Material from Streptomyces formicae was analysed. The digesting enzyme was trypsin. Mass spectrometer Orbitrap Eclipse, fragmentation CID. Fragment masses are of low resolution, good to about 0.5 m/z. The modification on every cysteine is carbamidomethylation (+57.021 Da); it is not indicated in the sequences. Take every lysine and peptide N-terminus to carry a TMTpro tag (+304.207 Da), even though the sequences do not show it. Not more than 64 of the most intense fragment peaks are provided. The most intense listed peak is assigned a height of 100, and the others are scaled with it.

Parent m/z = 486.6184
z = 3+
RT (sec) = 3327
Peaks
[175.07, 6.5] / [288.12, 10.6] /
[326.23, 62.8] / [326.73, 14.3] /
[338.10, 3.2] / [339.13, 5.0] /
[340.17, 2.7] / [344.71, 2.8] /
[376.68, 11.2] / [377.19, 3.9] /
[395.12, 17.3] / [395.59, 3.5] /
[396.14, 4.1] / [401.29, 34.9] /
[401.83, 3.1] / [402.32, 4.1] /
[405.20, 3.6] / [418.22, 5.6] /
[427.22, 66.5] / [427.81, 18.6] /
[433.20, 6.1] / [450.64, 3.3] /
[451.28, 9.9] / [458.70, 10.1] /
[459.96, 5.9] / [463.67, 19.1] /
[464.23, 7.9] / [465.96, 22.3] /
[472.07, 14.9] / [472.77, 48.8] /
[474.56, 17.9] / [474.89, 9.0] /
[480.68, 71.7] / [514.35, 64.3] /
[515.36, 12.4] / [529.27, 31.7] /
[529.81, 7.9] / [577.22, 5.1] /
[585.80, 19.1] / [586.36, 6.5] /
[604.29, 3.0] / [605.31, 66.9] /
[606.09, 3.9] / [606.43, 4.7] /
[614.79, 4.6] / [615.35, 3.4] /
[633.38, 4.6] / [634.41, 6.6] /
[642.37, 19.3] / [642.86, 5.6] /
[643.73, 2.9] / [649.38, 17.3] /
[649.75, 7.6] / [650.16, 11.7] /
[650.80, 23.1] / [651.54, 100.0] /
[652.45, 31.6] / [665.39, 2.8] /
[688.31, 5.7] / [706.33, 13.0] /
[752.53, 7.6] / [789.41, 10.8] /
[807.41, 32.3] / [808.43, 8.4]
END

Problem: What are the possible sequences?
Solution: GAGDTTHLILR
P(correct): 99%

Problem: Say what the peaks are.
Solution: 651.54 is y5; 480.68 is prec-H2O 3+; 605.31 is b4; 427.22 is y7 2+; 514.35 is y4; 326.23 is y5 2+; 472.77 is b7 2+; 401.29 is y3; 807.41 is b6; 529.27 is b8 2+; 652.45 is y5 13C; 642.37 is b10 2+; 585.80 is b9 2+; 706.33 is b5; 515.36 is y4 13C; 376.68 is y6 2+; 789.41 is b6-H2O; 288.12 is y2; 808.43 is b6 13C; 752.53 is y6; 175.07 is y1; 433.20 is b2; 688.31 is b5-H2O; 405.20 is a2

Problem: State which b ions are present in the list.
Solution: b2, b4, b5, b6, b7, b8, b9 and b10.

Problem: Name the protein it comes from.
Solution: Oxidoreductase (KY5_0336, A0A291Q1J1), residues 200 to 210.